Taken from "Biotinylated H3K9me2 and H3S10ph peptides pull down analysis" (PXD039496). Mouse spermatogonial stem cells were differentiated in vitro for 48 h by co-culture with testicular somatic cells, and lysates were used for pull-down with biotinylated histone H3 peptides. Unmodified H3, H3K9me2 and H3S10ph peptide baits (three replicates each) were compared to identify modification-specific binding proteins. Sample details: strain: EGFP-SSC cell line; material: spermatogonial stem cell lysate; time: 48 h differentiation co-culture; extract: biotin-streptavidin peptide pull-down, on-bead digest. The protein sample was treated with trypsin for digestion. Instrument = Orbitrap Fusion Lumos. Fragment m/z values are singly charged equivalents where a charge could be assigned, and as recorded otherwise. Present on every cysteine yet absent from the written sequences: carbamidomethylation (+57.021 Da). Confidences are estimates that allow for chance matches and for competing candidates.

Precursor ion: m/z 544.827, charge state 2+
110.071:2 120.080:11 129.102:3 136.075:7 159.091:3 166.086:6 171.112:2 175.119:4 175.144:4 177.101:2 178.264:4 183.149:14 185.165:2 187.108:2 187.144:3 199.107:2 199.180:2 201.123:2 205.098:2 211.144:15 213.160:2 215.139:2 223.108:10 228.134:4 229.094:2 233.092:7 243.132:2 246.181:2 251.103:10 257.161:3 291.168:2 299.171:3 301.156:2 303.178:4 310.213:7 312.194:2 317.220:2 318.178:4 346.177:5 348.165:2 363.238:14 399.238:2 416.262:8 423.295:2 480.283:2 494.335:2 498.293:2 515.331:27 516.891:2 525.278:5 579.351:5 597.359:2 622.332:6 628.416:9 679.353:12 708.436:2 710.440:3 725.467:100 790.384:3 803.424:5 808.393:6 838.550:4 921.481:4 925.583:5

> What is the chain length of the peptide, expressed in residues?
10 residues.

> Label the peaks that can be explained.
175.119	y1+
303.178	y3+
416.262	y4+
515.331	y5+
628.416	y6+
725.467	y7+
363.238	y7++
838.550	y8+
925.583	y9+
251.103	b2+
399.238	y4-NH3+
708.436	y7-NH3+
233.092	b2-H2O+
346.177	b3-H2O+
223.108	a2+
183.149	internal IP-CO
185.165	internal IV-CO
201.123	internal SI
211.144	internal IP
213.160	internal IV
310.213	internal PIV
423.295	internal IPIV
494.335	internal PIVLA
136.075	immonium Y

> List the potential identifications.
YSIPIVLAGR (firm)

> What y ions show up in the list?
y1, y3, y4, y5, y6, y7, y8 and y9.